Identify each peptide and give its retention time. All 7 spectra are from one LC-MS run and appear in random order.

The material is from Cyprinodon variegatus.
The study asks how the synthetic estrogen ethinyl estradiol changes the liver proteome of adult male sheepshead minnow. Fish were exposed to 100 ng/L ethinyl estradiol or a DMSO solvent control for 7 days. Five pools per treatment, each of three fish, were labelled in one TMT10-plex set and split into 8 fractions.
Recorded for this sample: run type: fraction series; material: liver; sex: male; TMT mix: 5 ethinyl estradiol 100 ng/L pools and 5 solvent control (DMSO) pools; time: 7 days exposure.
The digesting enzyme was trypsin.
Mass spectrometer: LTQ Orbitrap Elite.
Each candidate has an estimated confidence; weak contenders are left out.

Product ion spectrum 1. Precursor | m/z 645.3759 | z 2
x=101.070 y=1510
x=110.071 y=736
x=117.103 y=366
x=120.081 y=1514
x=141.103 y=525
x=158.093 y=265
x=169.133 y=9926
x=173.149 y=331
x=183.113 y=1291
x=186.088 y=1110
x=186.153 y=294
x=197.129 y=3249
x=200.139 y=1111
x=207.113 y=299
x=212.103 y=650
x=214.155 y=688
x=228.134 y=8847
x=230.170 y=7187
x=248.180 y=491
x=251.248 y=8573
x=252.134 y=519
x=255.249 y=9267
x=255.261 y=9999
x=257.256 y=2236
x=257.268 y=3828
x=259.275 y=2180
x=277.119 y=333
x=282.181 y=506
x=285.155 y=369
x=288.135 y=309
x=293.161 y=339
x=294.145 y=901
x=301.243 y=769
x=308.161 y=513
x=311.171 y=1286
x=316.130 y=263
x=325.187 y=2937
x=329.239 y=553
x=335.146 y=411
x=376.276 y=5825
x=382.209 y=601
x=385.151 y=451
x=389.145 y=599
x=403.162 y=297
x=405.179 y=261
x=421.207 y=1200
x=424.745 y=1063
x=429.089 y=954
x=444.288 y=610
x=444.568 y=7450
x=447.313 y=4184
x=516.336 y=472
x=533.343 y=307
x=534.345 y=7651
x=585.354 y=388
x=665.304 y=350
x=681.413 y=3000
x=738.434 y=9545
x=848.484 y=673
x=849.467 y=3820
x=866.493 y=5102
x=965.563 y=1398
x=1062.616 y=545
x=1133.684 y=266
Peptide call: INPVQGFSAK[TMT6plex], 99%
Fragment assignments: y1 = 376.276, y2 = 447.313, y3 = 534.345, y4 = 681.413, y5 = 738.434, y6 = 866.493, y7 = 965.563, y8 = 1062.616, b2 = 228.134, b3 = 325.187, y3-H2O = 516.336, y6-H2O = 848.484, y6-NH3 = 849.467, y6-H2O++ = 424.745, b3-NH3 = 308.161, a2 = 200.139, internal QG-CO = 158.093, internal PV-CO = 169.133, internal QG = 186.088, internal PV = 197.129, internal NP = 212.103, internal VQG = 285.155, internal NPV = 311.171, internal PVQG = 382.209, Q immonium = 101.070, F immonium = 120.081, cleaved tag = 230.170
RT (min): 88.6

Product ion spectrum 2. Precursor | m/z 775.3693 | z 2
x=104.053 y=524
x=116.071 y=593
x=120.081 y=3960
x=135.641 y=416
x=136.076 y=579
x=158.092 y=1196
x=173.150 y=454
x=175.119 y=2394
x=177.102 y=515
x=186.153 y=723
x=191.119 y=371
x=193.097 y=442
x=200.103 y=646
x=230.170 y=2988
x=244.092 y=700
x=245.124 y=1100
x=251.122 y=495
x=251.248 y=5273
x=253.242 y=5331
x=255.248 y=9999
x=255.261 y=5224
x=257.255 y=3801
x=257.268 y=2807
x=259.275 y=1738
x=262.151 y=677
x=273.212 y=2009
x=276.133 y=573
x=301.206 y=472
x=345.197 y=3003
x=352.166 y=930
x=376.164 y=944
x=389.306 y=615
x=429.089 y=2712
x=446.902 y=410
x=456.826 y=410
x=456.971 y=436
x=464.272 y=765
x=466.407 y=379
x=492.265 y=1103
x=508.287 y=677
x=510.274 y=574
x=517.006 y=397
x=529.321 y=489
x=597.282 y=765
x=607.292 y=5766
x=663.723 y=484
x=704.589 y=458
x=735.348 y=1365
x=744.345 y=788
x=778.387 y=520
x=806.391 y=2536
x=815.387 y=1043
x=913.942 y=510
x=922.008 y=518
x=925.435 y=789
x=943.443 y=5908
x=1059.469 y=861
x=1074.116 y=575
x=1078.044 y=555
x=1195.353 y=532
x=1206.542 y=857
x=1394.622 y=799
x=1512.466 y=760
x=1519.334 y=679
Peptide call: [TMT6plex]-DFN[Deamidated]QAFGFMSR, 99%
Fragment assignments: y1 = 175.119, y2 = 262.151, y5 = 597.282, y6 = 744.345, y7 = 815.387, y8 = 943.443, b1 = 345.197, b2 = 492.265, b3 = 607.292, b4 = 735.348, b5 = 806.391, y1-NH3 = 158.092, y2-NH3 = 245.124, y3-NH3 = 376.164, y8-H2O = 925.435, a2 = 464.272, a5 = 778.387, internal AFG = 276.133, internal FGF = 352.166, M immonium = 104.053, F immonium = 120.081, cleaved tag = 230.170
RT (min): 143.2

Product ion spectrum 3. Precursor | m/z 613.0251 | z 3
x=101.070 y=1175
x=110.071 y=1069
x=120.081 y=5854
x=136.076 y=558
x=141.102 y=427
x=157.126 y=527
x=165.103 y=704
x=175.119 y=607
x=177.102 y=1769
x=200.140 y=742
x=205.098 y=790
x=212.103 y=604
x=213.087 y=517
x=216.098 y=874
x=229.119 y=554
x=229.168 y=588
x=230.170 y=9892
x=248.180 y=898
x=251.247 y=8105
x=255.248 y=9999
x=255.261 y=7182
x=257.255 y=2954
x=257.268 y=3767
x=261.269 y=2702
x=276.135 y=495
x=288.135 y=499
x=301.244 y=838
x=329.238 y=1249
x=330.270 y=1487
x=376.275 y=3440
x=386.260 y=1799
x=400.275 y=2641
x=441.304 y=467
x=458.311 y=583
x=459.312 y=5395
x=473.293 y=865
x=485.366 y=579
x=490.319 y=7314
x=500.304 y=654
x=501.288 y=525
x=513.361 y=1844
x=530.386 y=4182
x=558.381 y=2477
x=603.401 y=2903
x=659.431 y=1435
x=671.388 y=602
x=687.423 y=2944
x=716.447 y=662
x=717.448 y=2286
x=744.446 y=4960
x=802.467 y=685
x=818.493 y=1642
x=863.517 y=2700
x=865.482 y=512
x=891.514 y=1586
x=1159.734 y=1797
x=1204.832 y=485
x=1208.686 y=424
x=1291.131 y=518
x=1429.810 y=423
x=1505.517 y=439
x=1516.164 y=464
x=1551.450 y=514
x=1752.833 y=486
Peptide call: TK[TMT6plex]VEGFQTNINK[TMT6plex], 99%
Fragment assignments: y1 = 376.275, y2 = 490.319, y3 = 603.401, y4 = 717.448, y5 = 818.493, b2 = 459.312, b3 = 558.381, b4 = 687.423, b5 = 744.446, b6 = 891.514, y2-NH3 = 473.293, b2-H2O = 441.304, b7-H2O++ = 501.288, a3 = 530.386, a4 = 659.431, a5 = 716.447, a6 = 863.517, Q immonium = 101.070, F immonium = 120.081, cleaved tag = 230.170
RT (min): 78.5

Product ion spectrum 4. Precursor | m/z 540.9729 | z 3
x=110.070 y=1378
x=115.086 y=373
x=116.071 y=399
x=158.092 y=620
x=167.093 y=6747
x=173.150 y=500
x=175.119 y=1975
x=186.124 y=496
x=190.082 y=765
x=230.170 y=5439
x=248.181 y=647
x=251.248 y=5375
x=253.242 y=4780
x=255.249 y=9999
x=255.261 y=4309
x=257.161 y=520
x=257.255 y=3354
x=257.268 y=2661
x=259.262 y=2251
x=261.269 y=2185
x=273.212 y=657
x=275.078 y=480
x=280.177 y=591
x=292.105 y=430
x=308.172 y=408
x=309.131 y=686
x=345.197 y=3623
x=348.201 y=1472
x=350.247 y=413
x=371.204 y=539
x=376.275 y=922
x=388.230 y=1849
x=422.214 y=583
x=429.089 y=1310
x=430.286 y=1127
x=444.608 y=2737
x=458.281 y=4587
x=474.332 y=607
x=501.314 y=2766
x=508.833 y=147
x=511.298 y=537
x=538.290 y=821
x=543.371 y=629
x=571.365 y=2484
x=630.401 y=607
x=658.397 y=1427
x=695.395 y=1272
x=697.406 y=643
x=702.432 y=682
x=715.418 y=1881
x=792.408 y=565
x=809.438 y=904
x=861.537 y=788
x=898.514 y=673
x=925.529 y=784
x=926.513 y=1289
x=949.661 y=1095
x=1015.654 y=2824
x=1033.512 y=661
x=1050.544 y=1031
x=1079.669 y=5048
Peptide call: [TMT6plex]-DLLSGPNH[Carbamidomethyl]INVR, 90%
Fragment assignments: y1 = 175.119, y3 = 388.230, y4 = 501.314, y5 = 695.395, y5++ = 348.201, y6 = 809.438, y9 = 1050.544, b1 = 345.197, b2 = 458.281, b3 = 571.365, b4 = 658.397, b5 = 715.418, b7 = 926.513, y1-NH3 = 158.092, y2-NH3 = 257.161, y3-NH3 = 371.204, y6-NH3 = 792.408, y9-NH3 = 1033.512, b5-H2O = 697.406, a2 = 430.286, a3 = 543.371, a4 = 630.401, a7 = 898.514, internal NH[Carbamidomethyl]I = 422.214, H immonium = 110.070, cleaved tag = 230.170
RT (min): 85.2

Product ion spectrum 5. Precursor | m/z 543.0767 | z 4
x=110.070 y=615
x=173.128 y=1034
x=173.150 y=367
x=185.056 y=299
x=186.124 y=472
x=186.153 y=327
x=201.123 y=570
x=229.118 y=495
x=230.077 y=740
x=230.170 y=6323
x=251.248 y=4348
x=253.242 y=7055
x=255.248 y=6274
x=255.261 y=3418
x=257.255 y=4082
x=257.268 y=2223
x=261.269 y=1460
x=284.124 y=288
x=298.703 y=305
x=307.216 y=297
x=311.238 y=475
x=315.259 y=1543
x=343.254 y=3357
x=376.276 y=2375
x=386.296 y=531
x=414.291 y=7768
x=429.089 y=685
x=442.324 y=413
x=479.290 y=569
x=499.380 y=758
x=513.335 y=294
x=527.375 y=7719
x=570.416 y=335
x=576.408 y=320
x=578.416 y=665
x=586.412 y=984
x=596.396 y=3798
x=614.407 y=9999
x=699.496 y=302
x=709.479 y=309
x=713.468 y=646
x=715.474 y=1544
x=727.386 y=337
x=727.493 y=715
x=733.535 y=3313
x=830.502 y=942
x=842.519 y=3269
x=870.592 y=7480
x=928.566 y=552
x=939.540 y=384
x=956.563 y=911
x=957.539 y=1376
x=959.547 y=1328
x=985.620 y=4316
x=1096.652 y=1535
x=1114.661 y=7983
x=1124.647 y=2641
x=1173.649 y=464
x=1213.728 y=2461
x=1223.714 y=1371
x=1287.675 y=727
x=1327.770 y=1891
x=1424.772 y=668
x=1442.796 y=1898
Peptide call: [TMT6plex]-IALSIDNVEDHK[TMT6plex]K[TMT6plex], 99%
Fragment assignments: y1 = 376.276, y2 = 733.535, y3 = 870.592, y4 = 985.620, y5 = 1114.661, y6 = 1213.728, y7 = 1327.770, y8 = 1442.796, b1 = 343.254, b2 = 414.291, b3 = 527.375, b4 = 614.407, b5 = 727.493, b6 = 842.519, b7 = 956.563, y5-H2O = 1096.652, b4-H2O = 596.396, b5-H2O = 709.479, b7-NH3 = 939.540, a1 = 315.259, a2 = 386.296, a3 = 499.380, a4 = 586.412, a5 = 699.496, a7 = 928.566, internal LS-CO = 173.128, internal LS = 201.123, internal ID = 229.118, internal DN = 230.077, H immonium = 110.070, cleaved tag = 230.170
RT (min): 97.6

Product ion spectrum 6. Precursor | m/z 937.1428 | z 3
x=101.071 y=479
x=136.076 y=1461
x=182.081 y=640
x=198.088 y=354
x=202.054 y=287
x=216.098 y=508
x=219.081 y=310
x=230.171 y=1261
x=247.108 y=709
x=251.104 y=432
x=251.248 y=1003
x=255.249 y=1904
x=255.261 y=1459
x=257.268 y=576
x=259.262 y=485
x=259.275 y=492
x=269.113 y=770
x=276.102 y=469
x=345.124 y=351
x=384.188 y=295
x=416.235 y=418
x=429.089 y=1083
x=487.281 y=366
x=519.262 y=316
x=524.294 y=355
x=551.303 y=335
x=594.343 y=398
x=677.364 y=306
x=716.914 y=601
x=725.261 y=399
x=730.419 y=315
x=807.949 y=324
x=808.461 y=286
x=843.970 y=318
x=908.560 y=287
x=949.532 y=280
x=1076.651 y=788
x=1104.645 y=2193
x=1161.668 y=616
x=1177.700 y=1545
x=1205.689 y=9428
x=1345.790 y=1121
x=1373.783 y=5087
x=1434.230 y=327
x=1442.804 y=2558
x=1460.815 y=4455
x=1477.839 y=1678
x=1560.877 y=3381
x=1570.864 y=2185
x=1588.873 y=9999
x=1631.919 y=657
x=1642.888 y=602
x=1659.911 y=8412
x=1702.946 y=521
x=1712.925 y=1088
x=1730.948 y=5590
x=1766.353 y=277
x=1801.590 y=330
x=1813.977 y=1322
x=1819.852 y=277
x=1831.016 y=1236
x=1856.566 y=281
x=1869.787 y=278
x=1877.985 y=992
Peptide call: [TMT6plex]-GEYK[TMT6plex]PATPASQAAM[Oxidation]QSLYTASY, 99%
Fragment assignments: y1 = 182.081, y2 = 269.113, b2 = 416.235, b6 = 1104.645, b7 = 1205.689, b9 = 1373.783, b10 = 1460.815, b11 = 1588.873, b12 = 1659.911, b13 = 1730.948, b14 = 1877.985, y2-H2O = 251.104, b7-H2O++ = 594.343, b10-H2O = 1442.804, b11-H2O = 1570.864, b12-NH3 = 1642.888, b13-H2O = 1712.925, b14-CH4SO = 1813.977, a3 = 551.303, a6 = 1076.651, a7 = 1177.700, a9 = 1345.790, a11 = 1560.877, a12 = 1631.919, a13 = 1702.946, internal SQ-H2O = 198.088, internal SQ = 216.098, internal AM[Oxidation] = 219.081, internal M[Oxidation]Q = 276.102, internal PASQ = 384.188, Q immonium = 101.071, Y immonium = 136.076, cleaved tag = 230.171
RT (min): 113.9

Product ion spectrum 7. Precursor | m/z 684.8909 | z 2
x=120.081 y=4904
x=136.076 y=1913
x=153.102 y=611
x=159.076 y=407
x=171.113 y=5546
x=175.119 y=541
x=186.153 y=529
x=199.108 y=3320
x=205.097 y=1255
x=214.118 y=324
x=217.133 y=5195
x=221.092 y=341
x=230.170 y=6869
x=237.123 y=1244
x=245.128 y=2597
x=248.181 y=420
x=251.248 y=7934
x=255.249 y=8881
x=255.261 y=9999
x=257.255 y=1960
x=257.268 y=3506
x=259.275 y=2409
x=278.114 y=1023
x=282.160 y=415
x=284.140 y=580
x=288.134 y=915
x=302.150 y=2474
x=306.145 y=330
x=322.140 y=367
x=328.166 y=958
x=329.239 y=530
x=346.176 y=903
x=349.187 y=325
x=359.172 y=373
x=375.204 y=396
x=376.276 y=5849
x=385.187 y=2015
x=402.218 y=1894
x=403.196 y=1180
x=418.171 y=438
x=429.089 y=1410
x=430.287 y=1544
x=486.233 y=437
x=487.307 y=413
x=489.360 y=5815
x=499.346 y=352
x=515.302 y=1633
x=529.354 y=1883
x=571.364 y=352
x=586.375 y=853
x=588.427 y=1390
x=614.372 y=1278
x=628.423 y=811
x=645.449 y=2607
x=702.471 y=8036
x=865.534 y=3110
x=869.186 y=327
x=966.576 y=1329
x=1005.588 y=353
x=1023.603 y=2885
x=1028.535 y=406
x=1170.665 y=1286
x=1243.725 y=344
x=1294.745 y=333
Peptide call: TPFGTYGGVLK[TMT6plex], 99%
Fragment assignments: y1 = 376.276, y2 = 489.360, y3 = 588.427, y4 = 645.449, y5 = 702.471, y6 = 865.534, y7 = 966.576, y8 = 1023.603, y9 = 1170.665, b2 = 199.108, b3 = 346.176, b4 = 403.196, y4-NH3 = 628.423, y8-H2O = 1005.588, b3-H2O = 328.166, b4-H2O = 385.187, b5-H2O = 486.233, a2 = 171.113, a4 = 375.204, internal GT = 159.076, internal FG = 205.097, internal GGV = 214.118, internal PF-CO = 217.133, internal YG = 221.092, internal PF = 245.128, internal YGG = 278.114, internal FGT-H2O = 288.134, internal PFG = 302.150, internal FGT = 306.145, internal GTY = 322.140, F immonium = 120.081, Y immonium = 136.076, cleaved tag = 230.170
RT (min): 108.7